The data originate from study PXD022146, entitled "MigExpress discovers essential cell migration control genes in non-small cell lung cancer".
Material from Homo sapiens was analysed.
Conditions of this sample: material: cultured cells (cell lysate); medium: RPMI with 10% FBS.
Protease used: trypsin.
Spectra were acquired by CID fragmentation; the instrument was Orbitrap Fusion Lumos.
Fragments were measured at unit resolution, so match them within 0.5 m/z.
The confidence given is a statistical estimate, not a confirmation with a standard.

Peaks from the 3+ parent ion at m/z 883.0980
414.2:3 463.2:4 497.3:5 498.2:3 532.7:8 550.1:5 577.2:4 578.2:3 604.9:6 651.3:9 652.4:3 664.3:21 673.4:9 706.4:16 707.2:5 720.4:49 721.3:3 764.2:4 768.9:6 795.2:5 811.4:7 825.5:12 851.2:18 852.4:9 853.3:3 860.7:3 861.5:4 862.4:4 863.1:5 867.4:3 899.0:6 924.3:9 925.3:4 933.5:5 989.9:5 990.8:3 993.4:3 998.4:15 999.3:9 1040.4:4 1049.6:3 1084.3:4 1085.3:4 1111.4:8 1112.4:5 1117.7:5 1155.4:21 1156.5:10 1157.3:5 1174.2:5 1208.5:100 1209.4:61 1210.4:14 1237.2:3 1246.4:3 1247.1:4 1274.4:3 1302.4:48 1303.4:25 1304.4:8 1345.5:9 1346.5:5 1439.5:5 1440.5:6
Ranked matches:
1. [+229.1629]-ALYSMEC[+57.0215]AFHPLFSLTSGAC[+57.0215]R (confident)
Precursor mass error: +4.8 ppm
Share of listed intensity explained: 80%
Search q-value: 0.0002
Protein match: Ribosome quality control complex subunit TCF25 (TCF25, Q9BQ70)
Taxon: Homo sapiens
Observed mass: 2646.272 Da
Peak annotations:
414.2,b2
463.2,y4
550.1,y5
577.2,b3
604.9,y11++
651.3,y6
652.4,y6 iso1
664.3,b4 or y12-H2O++
673.4,y12++
720.4,b10++
764.2,y7
768.9,b11++
825.5,b12++
851.2,y8
852.4,y8 iso1
862.4,y15++
899.0,b13++
924.3,b6
925.3,b6 iso1
989.9,b15-H2O++
998.4,y9
999.3,y9 iso1
1040.4,b16-H2O++
1049.6,b16++
1084.3,b7
1085.3,b7 iso1
1111.4,y10
1155.4,b8
1156.5,b8 iso1
1208.5,y11
1209.4,y11 iso1
1237.2,b20++
1302.4,b9
1303.4,b9 iso1
1345.5,y12
1346.5,y12 iso1
1439.5,b10
1440.5,b10 iso1